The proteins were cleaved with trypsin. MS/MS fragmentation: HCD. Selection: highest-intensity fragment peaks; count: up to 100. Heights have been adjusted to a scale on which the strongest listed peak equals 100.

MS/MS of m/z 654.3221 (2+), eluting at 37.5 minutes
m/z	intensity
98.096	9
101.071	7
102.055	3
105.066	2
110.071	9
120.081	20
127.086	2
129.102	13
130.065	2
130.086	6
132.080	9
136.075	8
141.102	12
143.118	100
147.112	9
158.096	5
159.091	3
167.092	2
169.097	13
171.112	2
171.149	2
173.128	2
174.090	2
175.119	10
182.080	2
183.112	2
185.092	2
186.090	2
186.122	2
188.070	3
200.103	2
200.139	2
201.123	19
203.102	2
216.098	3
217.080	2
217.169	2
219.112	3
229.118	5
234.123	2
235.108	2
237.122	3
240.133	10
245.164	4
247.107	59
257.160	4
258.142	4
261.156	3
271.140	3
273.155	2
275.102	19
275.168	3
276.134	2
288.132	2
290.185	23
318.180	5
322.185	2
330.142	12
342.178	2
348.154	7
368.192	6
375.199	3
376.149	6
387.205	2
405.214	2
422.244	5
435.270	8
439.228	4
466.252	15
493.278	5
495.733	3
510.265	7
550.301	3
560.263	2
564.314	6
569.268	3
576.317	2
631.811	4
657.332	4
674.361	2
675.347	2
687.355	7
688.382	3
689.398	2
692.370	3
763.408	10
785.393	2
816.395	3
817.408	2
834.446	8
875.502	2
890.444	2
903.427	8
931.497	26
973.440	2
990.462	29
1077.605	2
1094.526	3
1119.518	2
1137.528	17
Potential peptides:
- (cam)-IFSSEHDIFR | 80%
- something unlisted | 20%
Precursor neutral mass: 1306.630 Da
Fragment annotation: 102.055: immonium E, 110.071: immonium H, 120.081: immonium F, 143.118: a1, 171.112: b1, 175.119: y1, 290.185: a2, 318.180: b2, 322.185: y2, 387.205: b3-H2O, 405.214: b3, 435.270: y3, 495.733: y8^2, 550.301: y4, 560.263: y9-H2O^2, 569.268: y9^2, 687.355: y5, 816.395: y6, 903.427: y7, 973.440: y8-NH3, 990.462: y8, 1119.518: y9-H2O, 1137.528: y9